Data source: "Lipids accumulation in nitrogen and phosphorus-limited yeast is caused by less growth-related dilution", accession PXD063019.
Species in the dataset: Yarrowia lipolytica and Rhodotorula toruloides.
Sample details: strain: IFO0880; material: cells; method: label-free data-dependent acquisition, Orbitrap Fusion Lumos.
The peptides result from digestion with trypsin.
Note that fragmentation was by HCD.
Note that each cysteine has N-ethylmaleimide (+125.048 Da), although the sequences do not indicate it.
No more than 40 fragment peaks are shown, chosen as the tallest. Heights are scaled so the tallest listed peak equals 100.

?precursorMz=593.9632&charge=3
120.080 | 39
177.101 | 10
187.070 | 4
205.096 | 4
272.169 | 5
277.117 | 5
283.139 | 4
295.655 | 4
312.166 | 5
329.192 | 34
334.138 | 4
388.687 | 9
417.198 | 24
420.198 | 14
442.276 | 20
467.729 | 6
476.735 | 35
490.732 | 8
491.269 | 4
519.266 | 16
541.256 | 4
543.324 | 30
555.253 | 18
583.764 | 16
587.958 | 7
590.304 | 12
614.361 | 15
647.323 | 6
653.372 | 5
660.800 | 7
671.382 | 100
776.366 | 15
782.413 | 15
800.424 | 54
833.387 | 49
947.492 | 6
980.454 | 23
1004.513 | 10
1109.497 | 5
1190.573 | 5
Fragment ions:
272.17,y2
329.19,y3
442.28,y4
543.32,y5
614.36,y6
671.38,y7
800.42,y8
947.49,y9
1004.51,y10
1190.57,y12
283.14,b3
420.20,b4
519.27,b5
590.30,b6
295.66,b6^2+
647.32,b7
776.37,b8
388.69,b8^2+
833.39,b9
417.20,b9^2+
980.45,b10
490.73,b10^2+
1109.50,b11
555.25,b11^2+
583.76,b12^2+
312.17,y3-NH3
653.37,y7-H2O
782.41,y8-H2O
660.80,b14-H2O^2+
491.27,a5
587.96,p-H2O^3+
177.10,internal GF-CO
187.07,internal GE
205.10,internal GF
277.12,internal FE
334.14,internal EGF
120.08,immonium F
Proposed sequence: PGQHVAGEGFEGATLGPR [firm]
Modifications: none
Formula: C77H118N24O25
Theoretical neutral mass: 1778.8700 Da
Precursor error: -1.2 ppm
Explained intensity: 93%
Precursor neutral mass: 1778.868 Da